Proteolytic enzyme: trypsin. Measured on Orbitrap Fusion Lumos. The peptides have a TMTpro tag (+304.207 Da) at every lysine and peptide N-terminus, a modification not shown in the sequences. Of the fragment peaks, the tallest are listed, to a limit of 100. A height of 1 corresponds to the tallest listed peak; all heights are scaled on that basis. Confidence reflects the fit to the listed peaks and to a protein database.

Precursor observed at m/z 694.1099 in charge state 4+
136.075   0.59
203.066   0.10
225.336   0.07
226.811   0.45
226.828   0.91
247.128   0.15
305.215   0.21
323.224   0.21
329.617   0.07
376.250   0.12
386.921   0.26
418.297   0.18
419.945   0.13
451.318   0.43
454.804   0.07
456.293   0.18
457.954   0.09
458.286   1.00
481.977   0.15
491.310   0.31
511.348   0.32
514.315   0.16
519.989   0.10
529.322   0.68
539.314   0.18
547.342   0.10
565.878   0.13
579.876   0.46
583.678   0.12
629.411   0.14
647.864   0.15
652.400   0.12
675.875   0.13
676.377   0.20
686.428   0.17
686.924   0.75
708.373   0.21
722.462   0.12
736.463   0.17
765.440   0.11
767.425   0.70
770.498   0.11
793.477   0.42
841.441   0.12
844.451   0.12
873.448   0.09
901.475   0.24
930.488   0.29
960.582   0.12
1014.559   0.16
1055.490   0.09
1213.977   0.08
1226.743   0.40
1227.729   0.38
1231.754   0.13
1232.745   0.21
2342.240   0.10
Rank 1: AYIDYVGSWGPM(ox)VLGHNHPAIR
ID confidence: very likely
Calculated mass: 2772.4131 Da | Observed mass: 2772.410 Da | Stretches of unproven order: V6-V13, H16-H18, P19-R22
Fragment assignments: y4 (456.293) | y7 (844.451) | y8 (901.475) | y9 (1014.559) | b1 (376.250) | b2 (539.314) | b3 (652.400) | b4 (767.425) | b5 (930.488) | imm. Y (136.075) | tag ion (305.215)